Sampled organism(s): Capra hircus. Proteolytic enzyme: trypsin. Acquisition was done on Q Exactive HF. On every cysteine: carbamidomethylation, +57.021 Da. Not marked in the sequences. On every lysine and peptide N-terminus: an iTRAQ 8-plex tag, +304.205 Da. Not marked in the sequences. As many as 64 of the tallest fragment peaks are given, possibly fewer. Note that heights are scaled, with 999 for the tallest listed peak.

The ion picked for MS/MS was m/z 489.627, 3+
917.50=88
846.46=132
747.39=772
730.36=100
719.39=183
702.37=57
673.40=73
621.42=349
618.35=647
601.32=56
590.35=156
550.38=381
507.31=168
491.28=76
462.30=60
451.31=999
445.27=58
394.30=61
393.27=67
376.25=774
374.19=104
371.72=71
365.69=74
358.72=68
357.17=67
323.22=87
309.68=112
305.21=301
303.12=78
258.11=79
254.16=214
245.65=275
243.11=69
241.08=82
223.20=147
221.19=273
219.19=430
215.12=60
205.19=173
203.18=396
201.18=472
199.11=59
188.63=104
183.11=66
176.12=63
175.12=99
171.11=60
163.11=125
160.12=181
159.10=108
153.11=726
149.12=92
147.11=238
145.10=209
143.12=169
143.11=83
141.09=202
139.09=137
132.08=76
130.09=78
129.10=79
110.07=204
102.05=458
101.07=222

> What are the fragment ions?
451.31 is y1, 550.38 is y2, 621.42 is y3, 376.25 is b1, 618.35 is b3, 747.39 is b4, 846.46 is b5, 917.50 is b6, 601.32 is b3-NH3, 730.36 is b4-NH3, 462.30 is a2, 590.35 is a3, 719.39 is a4, 357.17 is internal QEV, 101.07 is Q immonium, 102.05 is E immonium, 305.21 is cleaved tag

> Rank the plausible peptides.
ANQEVAVK
Certainty: 99%
Other possibilities: none

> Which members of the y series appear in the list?
y1, y2 and y3.

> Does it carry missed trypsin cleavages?
The peptide contains none.